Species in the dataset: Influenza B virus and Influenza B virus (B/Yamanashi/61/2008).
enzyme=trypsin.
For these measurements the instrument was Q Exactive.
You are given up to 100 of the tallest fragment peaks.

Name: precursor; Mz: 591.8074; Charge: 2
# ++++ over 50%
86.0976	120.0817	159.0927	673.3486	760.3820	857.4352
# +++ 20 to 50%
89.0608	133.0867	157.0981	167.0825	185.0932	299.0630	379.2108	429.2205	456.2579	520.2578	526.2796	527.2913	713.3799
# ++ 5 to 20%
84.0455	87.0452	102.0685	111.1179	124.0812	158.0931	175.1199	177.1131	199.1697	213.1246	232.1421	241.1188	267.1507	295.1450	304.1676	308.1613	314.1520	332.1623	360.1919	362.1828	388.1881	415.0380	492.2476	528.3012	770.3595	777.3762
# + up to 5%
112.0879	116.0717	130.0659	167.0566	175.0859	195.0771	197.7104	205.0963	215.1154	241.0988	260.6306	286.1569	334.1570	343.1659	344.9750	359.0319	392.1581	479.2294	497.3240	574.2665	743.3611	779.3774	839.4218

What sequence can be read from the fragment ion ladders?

Precursor m/z 591.8074, charge 2+, neutral mass 1181.600 Da.

Here is the y series, read from the C-terminus and starting from water plus a proton (19.018):
y1 175.1199: +156.1021 = R
y2 232.1421: +57.0222 = G
y3 379.2108: +147.0687 = F
y4 526.2796: +147.0688 = F
y5 673.3486: +147.0690 = F
y6 760.3820: +87.0334 = S
y7 857.4352: +97.0532 = P
Difference between MH+ and the last y ion: 325.17 = a gap (residues unknown)

Combined: [325.17]PSFFFGR. These steps give only the mass of each gap.

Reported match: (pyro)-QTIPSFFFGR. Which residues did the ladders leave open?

The gap of 325.17 is (pyro)-QTI, calculated 325.164.
Peptide mass: 1181.587 Da (calculated).

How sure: 0.99
Fragment assignments:
175.1199	y1
232.1421	y2
379.2108	y3
526.2796	y4
673.3486	y5
760.3820	y6
857.4352	y7
429.2205	y7++
158.0931	y1-NH3
215.1154	y2-NH3
362.1828	y3-NH3
743.3611	y6-NH3
839.4218	y7-H2O
195.0771	b2-H2O
308.1613	b3-H2O
492.2476	b5-H2O
84.0455	a1
185.0932	a2
205.0963	int(FG)
267.1507	int(FF-CO)
295.1450	int(FF)
314.1520	int(PSF-H2O)
332.1623	int(PSF)
479.2294	int(PSFF)
86.0976	immonium L/I
112.0879	immonium R-NH3
120.0817	immonium F